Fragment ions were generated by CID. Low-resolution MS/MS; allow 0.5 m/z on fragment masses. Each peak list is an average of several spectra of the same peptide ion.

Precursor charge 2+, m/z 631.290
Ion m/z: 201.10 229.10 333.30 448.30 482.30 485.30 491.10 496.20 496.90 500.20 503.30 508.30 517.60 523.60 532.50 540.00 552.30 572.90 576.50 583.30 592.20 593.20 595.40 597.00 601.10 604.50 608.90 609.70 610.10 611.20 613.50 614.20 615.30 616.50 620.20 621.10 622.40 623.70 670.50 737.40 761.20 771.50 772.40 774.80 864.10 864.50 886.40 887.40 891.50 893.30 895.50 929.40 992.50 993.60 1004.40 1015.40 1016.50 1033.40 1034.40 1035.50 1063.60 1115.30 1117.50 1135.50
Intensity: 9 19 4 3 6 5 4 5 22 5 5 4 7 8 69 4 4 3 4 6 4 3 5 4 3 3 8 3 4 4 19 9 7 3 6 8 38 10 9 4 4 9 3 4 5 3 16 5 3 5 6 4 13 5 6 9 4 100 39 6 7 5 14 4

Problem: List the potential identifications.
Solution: VEFDTSSYWK
Assignment confidence: very strong, 99%

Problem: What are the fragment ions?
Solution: {"201.10": "a2", "229.10": "b2", "333.30": "y2", "496.20": "y3", "583.30": "y4", "592.20": "b5", "622.40": "prec-H2O++", "670.50": "y5", "771.50": "y6", "772.40": "y6 M+1", "886.40": "y7", "887.40": "y7 M+1", "929.40": "b8", "1015.40": "y8-H2O", "1033.40": "y8", "1034.40": "y8 M+1"}